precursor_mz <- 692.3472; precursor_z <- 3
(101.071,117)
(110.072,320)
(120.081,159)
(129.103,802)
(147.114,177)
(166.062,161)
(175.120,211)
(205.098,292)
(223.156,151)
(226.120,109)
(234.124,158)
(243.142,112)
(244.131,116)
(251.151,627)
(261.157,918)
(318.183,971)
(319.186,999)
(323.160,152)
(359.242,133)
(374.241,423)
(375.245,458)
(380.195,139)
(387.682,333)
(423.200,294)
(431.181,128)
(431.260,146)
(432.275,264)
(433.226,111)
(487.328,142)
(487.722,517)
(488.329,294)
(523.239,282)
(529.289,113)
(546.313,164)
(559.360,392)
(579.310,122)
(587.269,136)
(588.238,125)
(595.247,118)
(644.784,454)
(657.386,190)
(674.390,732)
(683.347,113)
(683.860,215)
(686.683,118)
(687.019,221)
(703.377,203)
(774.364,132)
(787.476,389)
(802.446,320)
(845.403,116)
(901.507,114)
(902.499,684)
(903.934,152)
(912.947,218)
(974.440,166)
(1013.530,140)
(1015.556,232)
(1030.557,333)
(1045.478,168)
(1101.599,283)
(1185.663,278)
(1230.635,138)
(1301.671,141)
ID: LHEAGHEAEAQDLDTVLAR
Probability correct: 99%
Error: +5.7 ppm
Matched intensity: 47%
Backbone bonds with an ion: 14 of 18
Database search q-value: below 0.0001
From protein: Glycosyl transferase, group 2 family protein (DVU_3013, Q726U3)
Precursor neutral mass: 2074.020 Da
Residues whose order the peaks leave open: L1-H2, G5-H6, T15-V16, L17-A18
Peak labels: 101.07 [Q immonium], 110.07 [H immonium], 175.12 [y1], 223.16 [a2], 226.12 [b4 2+], 251.15 [b2], 323.16 [b6 2+], 359.24 [y3], 380.20 [b3], 387.68 [b7 2+], 423.20 [b8 2+], 433.23 [b4-H2O], 487.72 [b9 2+], 523.24 [b10 2+], 559.36 [y5], 587.27 [b11 2+], 644.78 [b12 2+], 674.39 [y6], 774.36 [b7], 787.48 [y7], 845.40 [b8], 902.50 [y8], 903.93 [y17-H2O 2+], 912.95 [y17 2+], 974.44 [b9], 1013.53 [y9-NH3], 1030.56 [y9], 1045.48 [b10], 1101.60 [y10], 1230.64 [y11], 1301.67 [y12]

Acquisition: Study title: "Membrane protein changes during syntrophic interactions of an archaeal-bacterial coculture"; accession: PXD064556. The study's record names Nitratidesulfovibrio vulgaris str. Hildenborough and Methanococcus maripaludis S2. Sample details: material: whole cells; medium: CCMA medium, anaerobic, 37 °C; time: stationary phase. Proteins were digested with trypsin. Instrument and fragmentation method: Orbitrap Exploris 480, HCD.